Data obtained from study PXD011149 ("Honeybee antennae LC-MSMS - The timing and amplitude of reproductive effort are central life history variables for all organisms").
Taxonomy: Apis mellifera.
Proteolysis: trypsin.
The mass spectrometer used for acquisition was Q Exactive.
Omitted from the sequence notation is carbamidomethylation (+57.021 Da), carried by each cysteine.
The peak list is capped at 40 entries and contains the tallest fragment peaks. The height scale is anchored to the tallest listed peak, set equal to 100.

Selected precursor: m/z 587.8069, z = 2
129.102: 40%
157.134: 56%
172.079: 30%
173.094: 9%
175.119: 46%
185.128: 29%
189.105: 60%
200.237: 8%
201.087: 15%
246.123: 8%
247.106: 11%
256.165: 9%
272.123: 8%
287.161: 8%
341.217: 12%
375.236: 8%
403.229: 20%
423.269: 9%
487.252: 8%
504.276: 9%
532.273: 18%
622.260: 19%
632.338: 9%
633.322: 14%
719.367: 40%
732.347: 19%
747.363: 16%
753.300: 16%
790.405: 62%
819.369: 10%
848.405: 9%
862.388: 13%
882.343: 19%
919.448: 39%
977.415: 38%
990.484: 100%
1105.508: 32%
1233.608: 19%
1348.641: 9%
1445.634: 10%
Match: AIAEASQEVTR (firm, 99%)
Formula: C48H83N15O19; Mass error: +0.2 ppm; Backbone bonds with an ion: 8 of 10; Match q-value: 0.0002; Protein's organism: Apis mellifera
Labelled peaks: 157.13 is a(2), 173.09 is internal-AE-CO, 175.12 is y(1), 185.13 is b(2), 201.09 is internal-AE, 256.17 is b(3), 272.12 is internal-AEA, 375.24 is y(3), 487.25 is y(4)-NH3, 504.28 is y(4), 632.34 is y(5), 719.37 is y(6), 790.41 is y(7), 919.45 is y(8), 990.48 is y(9)